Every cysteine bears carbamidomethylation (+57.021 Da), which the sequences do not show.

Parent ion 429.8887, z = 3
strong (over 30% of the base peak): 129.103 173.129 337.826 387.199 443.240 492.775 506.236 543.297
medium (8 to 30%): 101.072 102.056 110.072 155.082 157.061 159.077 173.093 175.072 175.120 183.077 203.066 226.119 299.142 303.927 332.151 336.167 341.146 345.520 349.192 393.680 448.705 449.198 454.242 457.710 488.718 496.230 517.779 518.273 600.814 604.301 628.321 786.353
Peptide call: SDTVTRPGPAMR
Assignment confidence: very strong, 99%
Competing matches: nothing close
Modified residues: none | Chemical formula: C52H90N18O18S | Theoretical neutral mass: 1286.6401 Da | Mass error: +3.2 ppm | Matched intensity: 28% | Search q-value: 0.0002 | From protein: L-threonine aldolase (Tha1, Q6XPS7) | Residues: 45-56 | Stretches of unproven order: T5-R6, P7-M11
Matched peaks:
y10^2+	543.297
y8^2+	443.240
y9^2+	492.775
y1	175.120
b2	203.066
a2	175.072
y6	628.321
y11^2+	600.814
GPA internal	226.119

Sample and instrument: The biological source of the sample is Mus musculus. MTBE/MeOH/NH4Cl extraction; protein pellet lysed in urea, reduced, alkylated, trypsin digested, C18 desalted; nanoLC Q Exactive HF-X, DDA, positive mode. Conditions of this sample: genotype: wild type; health: healthy. Proteolysis was carried out with trypsin. Spectra were acquired by HCD fragmentation; the instrument was Q Exactive HF-X.